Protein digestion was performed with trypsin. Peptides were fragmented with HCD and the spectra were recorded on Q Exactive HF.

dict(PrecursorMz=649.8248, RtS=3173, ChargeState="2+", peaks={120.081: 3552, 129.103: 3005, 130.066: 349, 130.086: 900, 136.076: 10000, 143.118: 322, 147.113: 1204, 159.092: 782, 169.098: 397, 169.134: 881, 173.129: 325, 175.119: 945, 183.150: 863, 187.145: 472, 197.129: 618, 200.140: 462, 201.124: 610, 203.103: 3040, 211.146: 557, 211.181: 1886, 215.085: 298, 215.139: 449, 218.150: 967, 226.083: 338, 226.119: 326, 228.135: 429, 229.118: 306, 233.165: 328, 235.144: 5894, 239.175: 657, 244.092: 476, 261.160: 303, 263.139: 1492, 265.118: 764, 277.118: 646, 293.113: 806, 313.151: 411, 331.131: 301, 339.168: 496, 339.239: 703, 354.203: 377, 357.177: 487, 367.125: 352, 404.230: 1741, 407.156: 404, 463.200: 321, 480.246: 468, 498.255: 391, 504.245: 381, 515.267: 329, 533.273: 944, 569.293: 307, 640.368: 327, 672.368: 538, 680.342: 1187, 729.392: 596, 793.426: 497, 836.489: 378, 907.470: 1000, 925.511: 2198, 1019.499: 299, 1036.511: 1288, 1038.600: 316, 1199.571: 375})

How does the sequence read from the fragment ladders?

Precursor m/z = 649.8248, charge = 2+, neutral mass = 1297.635 Da.

In the y series, reading runs from the C-terminus and begins at water plus a proton (19.018):
y1 147.113: +128.095 = K
y2 218.150: +71.037 = A
y3 404.230: +186.080 = W
y4 533.273: +129.043 = E
y5 680.342: +147.069 = F
y6 793.426: +113.084 = L/I
y7 907.470: +114.044 = N
y8 1036.511: +129.041 = E
y9 1199.571: +163.060 = Y
From the last y ion to the whole peptide (MH+): 99.07 = V

Matched peptide: VYENLFEWAK. Calculated mass: 1297.634 Da. Telling L from I takes more than these masses.

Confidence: 0.99
Labelled peaks: 136.08 Imm-Y | 235.14 a(2)+ | 120.08 Imm-F | 129.10 y(1)-H2O+ | 404.23 y(3)+ | 263.14 b(2)+ | 1036.51 y(8)+ | 147.11 y(1)+ | 680.34 y(5)+ | 907.47 y(7)+ | 218.15 y(2)+ | 533.27 y(4)+ | 130.09 y(1)-NH3+ | 293.11 internal YE | 159.09 Imm-W | 265.12 internal YE-CO | 277.12 internal FE | 201.12 y(2)-NH3+ | 793.43 y(6)+ | 339.17 internal ENL-H2O | 357.18 internal ENL | 244.09 internal EN | 200.14 y(2)-H2O+ | 228.14 internal NL | 407.16 internal YEN | 504.25 internal ENLF | 1199.57 y(9)+ | 226.08 internal EN-H2O | 515.27 y(4)-H2O+ | 233.17 internal LF-CO | 463.20 internal FEW | 261.16 internal LF